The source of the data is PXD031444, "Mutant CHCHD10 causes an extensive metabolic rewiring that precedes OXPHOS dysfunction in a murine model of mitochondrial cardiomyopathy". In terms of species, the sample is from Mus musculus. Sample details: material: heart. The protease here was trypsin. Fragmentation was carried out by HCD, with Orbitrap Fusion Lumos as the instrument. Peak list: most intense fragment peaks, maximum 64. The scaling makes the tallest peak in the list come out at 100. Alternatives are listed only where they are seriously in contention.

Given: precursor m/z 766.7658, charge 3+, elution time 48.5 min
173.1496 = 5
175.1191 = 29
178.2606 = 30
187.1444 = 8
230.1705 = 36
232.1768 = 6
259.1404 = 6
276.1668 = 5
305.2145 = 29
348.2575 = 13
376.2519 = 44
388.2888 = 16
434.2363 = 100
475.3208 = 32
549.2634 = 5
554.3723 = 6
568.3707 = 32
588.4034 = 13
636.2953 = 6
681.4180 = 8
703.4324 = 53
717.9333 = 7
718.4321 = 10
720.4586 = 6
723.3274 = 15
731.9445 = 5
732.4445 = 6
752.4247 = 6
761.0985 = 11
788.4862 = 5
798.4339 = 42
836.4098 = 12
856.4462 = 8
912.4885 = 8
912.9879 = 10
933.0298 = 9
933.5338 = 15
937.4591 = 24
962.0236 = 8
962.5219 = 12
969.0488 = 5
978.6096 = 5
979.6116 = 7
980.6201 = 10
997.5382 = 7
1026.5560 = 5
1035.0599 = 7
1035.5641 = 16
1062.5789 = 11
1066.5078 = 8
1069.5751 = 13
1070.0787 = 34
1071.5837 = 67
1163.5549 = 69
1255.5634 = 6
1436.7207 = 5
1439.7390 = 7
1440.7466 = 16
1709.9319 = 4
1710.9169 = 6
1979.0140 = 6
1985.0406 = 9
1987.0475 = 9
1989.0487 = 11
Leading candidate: (+304.21)-AVLDK(+304.21)PETLSSDASTR
Match probability: 99%
PTMs: a TMTpro tag on the N-terminus and a TMTpro tag on K5
Calculated mass: 2297.2724 Da
Precursor mass error: +1.4 ppm
Share of listed intensity explained: 61%
Bond coverage: 14 of 15
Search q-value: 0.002
Species: Mus musculus
Neutral mass: 2297.276 Da
Order not fixed by the main ion series: A13-S14
Identified fragments:
434.2363: y4
1163.5549: y11
703.4324: b4
376.2519: b1
798.4339: y12^2+
568.3707: b5^2+
475.3208: b2
175.1191: y1
305.2145: tag ion
937.4591: y9
933.5338: b12^2+ isotope
723.3274: y7
588.4034: b3
348.2575: a1
962.5219: y15^2+ isotope
836.4098: y8
1062.5789: b15^2+
912.9879: y14^2+ isotope
933.0298: b12^2+
1066.5078: y10
962.0236: y15^2+
681.4180: b7^2+
912.4885: y14^2+
636.2953: y6
732.4445: b8^2+ isotope
259.1404: y2-17
731.9445: b8^2+
549.2634: y5
788.4862: b9^2+
276.1668: y2